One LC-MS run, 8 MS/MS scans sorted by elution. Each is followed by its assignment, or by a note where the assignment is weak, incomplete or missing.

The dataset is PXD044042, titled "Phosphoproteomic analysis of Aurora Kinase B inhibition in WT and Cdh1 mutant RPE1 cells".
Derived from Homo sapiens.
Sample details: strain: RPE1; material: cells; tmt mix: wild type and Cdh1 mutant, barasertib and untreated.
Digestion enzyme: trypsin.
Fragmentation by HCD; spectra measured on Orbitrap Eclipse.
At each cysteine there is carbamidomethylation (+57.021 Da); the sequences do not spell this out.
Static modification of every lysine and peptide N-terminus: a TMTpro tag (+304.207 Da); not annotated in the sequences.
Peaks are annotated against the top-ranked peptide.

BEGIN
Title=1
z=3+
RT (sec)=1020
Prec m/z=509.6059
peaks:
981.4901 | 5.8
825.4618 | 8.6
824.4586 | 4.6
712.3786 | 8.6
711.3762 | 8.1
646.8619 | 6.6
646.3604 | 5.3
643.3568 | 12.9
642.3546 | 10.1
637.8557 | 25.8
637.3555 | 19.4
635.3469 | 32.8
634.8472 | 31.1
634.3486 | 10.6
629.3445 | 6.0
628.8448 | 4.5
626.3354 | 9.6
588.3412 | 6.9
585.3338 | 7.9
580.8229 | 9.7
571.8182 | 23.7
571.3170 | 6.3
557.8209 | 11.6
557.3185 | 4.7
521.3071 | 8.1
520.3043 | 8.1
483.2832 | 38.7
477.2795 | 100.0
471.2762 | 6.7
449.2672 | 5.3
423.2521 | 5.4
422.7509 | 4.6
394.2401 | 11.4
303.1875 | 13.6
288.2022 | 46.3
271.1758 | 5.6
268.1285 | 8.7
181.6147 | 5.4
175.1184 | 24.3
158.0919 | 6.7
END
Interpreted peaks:
- 175.1184: y1+
- 288.2022: y2+
- 585.3338: y5+
- 642.3546: y6+
- 449.2672: b2+
- 303.1875: b3++
- 158.0919: y1-NH3+
- 271.1758: y2-NH3+
- 711.3762: y7-H3PO4+
- 824.4586: y8-H3PO4+
- 588.3412: b3-NH3+
- 394.2401: b5-H3PO4++
- 422.7509: b6-H3PO4++
- 471.2762: b7-H3PO4++
- 571.3170: b9-H3PO4++
Plausible peptides:
#1 SGRLS[Phospho]GPAELR [firm, 99%]

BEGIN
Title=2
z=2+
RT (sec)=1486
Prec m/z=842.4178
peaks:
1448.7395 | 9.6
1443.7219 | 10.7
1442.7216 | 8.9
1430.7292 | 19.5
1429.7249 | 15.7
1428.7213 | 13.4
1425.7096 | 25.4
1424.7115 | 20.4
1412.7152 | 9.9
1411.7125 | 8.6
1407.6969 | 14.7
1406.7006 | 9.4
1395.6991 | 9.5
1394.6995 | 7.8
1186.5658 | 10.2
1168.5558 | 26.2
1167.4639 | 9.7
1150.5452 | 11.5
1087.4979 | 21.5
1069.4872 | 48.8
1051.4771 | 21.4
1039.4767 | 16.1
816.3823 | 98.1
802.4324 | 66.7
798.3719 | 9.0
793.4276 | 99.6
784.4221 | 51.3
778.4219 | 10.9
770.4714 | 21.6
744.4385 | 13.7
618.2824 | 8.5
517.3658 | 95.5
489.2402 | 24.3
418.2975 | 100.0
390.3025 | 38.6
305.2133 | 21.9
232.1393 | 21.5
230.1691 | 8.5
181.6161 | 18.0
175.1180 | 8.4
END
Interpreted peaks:
- 175.1180: y1+
- 232.1393: y2+
- 489.2402: y4+
- 618.2824: y5+
- 816.3823: y7+
- 1167.4639: y10+
- 418.2975: b1+
- 517.3658: b2+
- 798.3719: y7-H2O+
- 1069.4872: y10-H3PO4+
- 1168.5558: y11-H3PO4+
- 770.4714: b5-H3PO4+
- 390.3025: a1+
- 793.4276: p-H3PO4++
- 305.2133: intact tag
Plausible peptides:
#1 IVPSS[Phospho]PTEQEGR [good, 90%]
#2 IVPS[Phospho]SPTEQEGR [speculative, 5%]

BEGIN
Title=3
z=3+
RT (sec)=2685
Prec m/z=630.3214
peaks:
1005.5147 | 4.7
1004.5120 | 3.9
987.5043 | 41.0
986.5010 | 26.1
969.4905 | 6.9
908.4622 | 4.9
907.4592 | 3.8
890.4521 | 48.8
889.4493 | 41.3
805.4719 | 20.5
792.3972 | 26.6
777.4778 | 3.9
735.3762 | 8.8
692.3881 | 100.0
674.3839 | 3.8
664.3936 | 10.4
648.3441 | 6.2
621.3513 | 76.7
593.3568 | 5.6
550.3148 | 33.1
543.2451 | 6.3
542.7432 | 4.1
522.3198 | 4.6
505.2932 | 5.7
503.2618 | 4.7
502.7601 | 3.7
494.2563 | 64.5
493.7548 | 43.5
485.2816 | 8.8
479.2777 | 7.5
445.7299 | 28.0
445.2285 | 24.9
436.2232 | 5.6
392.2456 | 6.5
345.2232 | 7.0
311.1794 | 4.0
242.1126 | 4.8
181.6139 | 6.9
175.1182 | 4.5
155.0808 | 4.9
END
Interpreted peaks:
- 175.1182: y1+
- 345.2232: y3+
- 542.7432: y10++
- 392.2456: b1+
- 479.2777: b2+
- 550.3148: b3+
- 621.3513: b4+
- 692.3881: b5+
- 805.4719: b6+
- 485.2816: y5-H3PO4+
- 648.3441: y6-H3PO4+
- 735.3762: y7-H3PO4+
- 792.3972: y8-H3PO4+
- 889.4493: y9-H3PO4+
- 445.2285: y9-H3PO4++
- 986.5010: y10-H3PO4+
- 493.7548: y10-H3PO4++
- 674.3839: b5-H2O+
- 522.3198: a3+
- 593.3568: a4+
- 664.3936: a5+
- 777.4778: a6+
- 155.0808: int. PG
- 242.1126: int. PGS
- 445.7299: y9-H3PO4++ 13C
Plausible peptides:
#1 SSAAALPPGSYAS[Phospho]LGR [firm, 98%]

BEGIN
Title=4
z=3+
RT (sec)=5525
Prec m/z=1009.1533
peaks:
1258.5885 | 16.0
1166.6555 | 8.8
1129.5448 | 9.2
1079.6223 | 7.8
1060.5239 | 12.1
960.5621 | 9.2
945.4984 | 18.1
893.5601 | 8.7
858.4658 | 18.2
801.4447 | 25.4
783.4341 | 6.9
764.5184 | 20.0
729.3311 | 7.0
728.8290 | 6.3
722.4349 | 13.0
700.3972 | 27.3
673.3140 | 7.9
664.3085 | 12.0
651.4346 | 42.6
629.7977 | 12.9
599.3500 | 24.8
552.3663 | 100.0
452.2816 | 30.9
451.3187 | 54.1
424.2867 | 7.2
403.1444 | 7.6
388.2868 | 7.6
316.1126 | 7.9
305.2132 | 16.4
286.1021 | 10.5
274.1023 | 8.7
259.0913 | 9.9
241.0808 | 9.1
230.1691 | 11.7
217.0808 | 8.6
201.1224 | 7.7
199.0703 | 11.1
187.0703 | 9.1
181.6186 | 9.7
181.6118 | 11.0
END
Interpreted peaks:
- 451.3187: y1+
- 552.3663: y2+
- 651.4346: y3+
- 764.5184: y4+
- 893.5601: y5+
- 1079.6223: y7+
- 1166.6555: y8+
- 452.2816: b1+
- 599.3500: b2+
- 700.3972: b3+
- 801.4447: b4+
- 858.4658: b5+
- 945.4984: b6+
- 1060.5239: b7+
- 783.4341: b4-H2O+
- 1129.5448: b8-H3PO4+
- 1258.5885: b9-H3PO4+
- 424.2867: a1+
- 187.0703: int. GE
- 199.0703: int. ES-H2O
- 201.1224: int. SL
- 217.0808: int. ES
- 241.0808: int. EE-H2O
- 259.0913: int. EE
- 274.1023: int. SGE
- 316.1126: int. GEE
- 403.1444: int. SGEE
- 305.2132: intact tag
Plausible peptides:
#1 FFTTGSDS[Phospho]ESESSLSGEELVTK [good, 95%]

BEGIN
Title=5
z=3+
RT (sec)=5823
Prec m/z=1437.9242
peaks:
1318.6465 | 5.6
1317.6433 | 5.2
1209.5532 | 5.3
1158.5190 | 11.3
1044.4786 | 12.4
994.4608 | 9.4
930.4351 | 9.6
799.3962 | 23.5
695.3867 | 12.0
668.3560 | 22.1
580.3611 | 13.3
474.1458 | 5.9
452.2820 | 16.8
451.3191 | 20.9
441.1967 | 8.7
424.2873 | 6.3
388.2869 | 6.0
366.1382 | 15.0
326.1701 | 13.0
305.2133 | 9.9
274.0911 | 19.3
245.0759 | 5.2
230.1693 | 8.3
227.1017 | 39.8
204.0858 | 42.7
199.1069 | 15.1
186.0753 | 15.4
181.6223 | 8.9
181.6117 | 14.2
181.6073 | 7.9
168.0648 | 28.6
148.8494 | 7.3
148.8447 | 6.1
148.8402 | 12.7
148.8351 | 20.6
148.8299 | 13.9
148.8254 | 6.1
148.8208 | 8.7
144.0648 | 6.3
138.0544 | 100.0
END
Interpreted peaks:
- 451.3191: y1+
- 580.3611: y2+
- 695.3867: y3+
- 452.2820: b1+
- 668.3560: b3+
- 799.3962: b4+
- 930.4351: b5+
- 1044.4786: b6+
- 1158.5190: b7+
- 994.4608: y6-H3PO4+
- 1209.5532: y8-H3PO4+
- 424.2873: a1+
- 326.1701: int. DLP
- 441.1967: int. PEVD
- 305.2133: intact tag
Plausible peptides:
#1 FSEMMNNMGGDEDVDLPEVDGADDDSQDS[Phospho]DDEK with an M+2 precursor [fair, 80%]
#2 FSEMMNNMGGDEDVDLPEVDGADDDS[Phospho]QDSDDEK with an M+2 precursor [speculative, 5%]

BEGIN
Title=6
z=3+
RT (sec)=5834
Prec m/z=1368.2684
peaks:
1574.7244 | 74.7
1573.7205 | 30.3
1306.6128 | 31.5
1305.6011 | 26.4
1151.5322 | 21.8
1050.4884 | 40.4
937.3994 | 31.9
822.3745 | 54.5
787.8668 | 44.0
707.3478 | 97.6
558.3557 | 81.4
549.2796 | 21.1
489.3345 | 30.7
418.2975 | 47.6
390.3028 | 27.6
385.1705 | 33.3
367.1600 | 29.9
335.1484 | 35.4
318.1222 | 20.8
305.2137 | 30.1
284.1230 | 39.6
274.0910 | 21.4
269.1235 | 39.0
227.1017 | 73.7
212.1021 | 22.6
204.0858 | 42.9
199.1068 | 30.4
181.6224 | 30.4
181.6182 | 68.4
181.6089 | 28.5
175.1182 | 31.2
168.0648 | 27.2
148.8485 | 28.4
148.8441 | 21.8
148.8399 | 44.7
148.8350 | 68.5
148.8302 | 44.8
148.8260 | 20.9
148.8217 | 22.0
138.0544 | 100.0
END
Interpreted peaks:
- 175.1182: y1+
- 335.1484: y2+
- 549.2796: y4+
- 707.3478: y6+
- 822.3745: y7+
- 937.3994: y8+
- 1050.4884: y9+
- 1151.5322: y10+
- 1305.6011: y12+
- 1573.7205: y16+
- 418.2975: b1+
- 489.3345: b2+
- 318.1222: y2-NH3+
- 558.3557: b3-H3PO4+
- 390.3028: a1+
- 212.1021: int. PGG
- 269.1235: int. PGGG
- 284.1230: int. PEG
- 385.1705: int. PEGT
- 305.2137: intact tag
- 1306.6128: y12+ 13C
Plausible peptides:
#1 LAS[Phospho]PSGS[Phospho]TSS[Phospho]GLEVVAPEGTSAPGGGPGTLDDSATICR [speculative, 10%]
#2 LAS[Phospho]PS[Phospho]GS[Phospho]TSSGLEVVAPEGTSAPGGGPGTLDDSATICR [speculative, 10%]
#3 LAS[Phospho]PS[Phospho]GSTSS[Phospho]GLEVVAPEGTSAPGGGPGTLDDSATICR [speculative, 10%]
#4 LAS[Phospho]PSGS[Phospho]TSSGLEVVAPEGTS[Phospho]APGGGPGTLDDSATICR [speculative, 10%]

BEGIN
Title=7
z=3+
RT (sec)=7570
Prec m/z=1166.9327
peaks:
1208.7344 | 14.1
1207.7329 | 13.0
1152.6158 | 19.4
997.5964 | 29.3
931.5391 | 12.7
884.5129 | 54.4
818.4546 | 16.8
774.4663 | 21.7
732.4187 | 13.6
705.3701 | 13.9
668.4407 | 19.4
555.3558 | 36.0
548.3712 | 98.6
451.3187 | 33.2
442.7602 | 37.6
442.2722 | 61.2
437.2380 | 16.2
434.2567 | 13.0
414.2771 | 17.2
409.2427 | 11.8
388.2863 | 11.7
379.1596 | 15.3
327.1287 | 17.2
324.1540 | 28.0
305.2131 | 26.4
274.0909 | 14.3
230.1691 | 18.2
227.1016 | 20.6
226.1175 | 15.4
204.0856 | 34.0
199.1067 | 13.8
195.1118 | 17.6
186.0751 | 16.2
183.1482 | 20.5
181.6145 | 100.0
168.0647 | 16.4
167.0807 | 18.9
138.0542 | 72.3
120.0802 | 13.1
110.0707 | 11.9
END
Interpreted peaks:
- 451.3187: y1+
- 434.2567: b1+
- 705.3701: b4+
- 818.4546: b5+
- 931.5391: b6+
- 305.2131: intact tag
Plausible peptides:
#1 EAEALLQSM[Oxidation]GLTPESPIVPPPMS[Phospho]PSSK with an M+1 precursor [speculative, 20%]
#2 EAEALLQSM[Oxidation]GLTPESPIVPPPMSPSS[Phospho]K with an M+1 precursor [speculative, 10%]
#3 EAEALLQSM[Oxidation]GLTPESPIVPPPMSPS[Phospho]SK with an M+1 precursor [speculative, 5%]
#4 EAEALLQS[Phospho]M[Oxidation]GLTPESPIVPPPMSPSSK with an M+1 precursor [speculative, 5%]

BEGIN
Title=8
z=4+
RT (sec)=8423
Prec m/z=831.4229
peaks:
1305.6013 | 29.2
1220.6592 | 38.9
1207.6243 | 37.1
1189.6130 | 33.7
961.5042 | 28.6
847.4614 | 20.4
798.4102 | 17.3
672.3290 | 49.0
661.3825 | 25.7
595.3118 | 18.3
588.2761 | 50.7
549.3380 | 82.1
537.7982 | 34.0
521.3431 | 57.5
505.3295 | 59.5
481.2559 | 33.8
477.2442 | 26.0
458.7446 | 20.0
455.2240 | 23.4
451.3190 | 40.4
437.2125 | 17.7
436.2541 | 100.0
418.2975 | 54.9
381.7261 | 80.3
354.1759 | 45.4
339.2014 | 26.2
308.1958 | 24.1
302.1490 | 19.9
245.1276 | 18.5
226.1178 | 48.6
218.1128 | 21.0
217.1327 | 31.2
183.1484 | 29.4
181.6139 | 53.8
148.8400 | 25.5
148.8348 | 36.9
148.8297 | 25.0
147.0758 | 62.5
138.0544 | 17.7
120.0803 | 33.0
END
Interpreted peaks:
- 147.0758: y1+
- 218.1128: y2+
- 672.3290: y6+
- 1220.6592: y11+
- 418.2975: b1+
- 505.3295: b2+
- 1305.6013: b9+
- 661.3825: b4-H3PO4+
- 1207.6243: b9-H3PO4+
- 302.1490: int. PFG
- 308.1958: int. PLP
- 339.2014: int. QPL
- 354.1759: int. PQQ
- 436.2541: int. QPLP
- 455.2240: int. PQQT
- 549.3380: int. PPLQI
- 588.2761: int. PFGTGQ
- 120.0803: Imm-F
Plausible peptides:
#1 LSSS[Phospho]FGNLDPFGTGQPLPPLQIPQQTAQ [tentative, 50%]
#2 LSS[Phospho]SFGNLDPFGTGQPLPPLQIPQQTAQ [speculative, 35%]